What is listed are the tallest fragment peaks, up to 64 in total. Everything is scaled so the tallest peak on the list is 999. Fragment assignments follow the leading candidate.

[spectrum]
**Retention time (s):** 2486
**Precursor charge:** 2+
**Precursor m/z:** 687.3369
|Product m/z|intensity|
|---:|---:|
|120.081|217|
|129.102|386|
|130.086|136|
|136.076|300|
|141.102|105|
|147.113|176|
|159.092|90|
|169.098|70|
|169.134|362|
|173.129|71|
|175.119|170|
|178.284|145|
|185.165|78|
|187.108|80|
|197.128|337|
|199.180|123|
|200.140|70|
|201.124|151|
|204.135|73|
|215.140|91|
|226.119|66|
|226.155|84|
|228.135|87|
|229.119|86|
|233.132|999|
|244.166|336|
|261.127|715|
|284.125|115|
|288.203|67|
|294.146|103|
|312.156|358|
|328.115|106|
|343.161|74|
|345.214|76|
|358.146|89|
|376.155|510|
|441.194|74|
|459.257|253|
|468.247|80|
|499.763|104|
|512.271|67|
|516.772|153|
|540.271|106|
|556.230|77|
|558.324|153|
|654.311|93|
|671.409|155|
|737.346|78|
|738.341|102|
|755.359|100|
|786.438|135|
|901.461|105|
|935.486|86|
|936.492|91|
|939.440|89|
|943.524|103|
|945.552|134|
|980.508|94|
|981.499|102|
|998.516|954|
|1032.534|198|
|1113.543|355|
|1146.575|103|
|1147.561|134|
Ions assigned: a2 = 233.132, y9 = 998.516, b2 = 261.127, b3 = 376.155, y1-18 = 129.102, b3-64 = 312.156, y10 = 1113.543, b2-64 = 197.128, y2 = 244.166, y4 = 459.257, y1 = 147.113, y6 = 671.409, y5 = 558.324, internal LD-28 = 201.124, y1-17 = 130.086, y7 = 786.438, internal DPD = 328.115, internal PDDLV = 540.271, y8 = 901.461, y9^2+ = 499.763, y9-17 = 981.499, y9-18 = 980.508, internal PDDLVN = 654.311, b3-18 = 358.146, internal LD = 229.119, y2-18 = 226.155, y3 = 345.214
ID: M[Oxidation]LDPDDLVNTPK - very strong
Formula: C58H96N14O22S
Mass error: +3.5 ppm
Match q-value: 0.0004
Stretches of unproven order: M1-L2

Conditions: Metaproteomic survey of the coral holobiont in nine reef-building coral species sampled as apparently healthy colonies or colonies with Stony Coral Tissue Loss Disease (SCTLD), to find molecular traits of disease progression shared across species. The runs here cover six species. Experimental condition: organism: Pseudodiploria strigosa; material: coral nubbin (tissue with skeleton). The protease used was trypsin. Acquisition instrument: Orbitrap Fusion Lumos.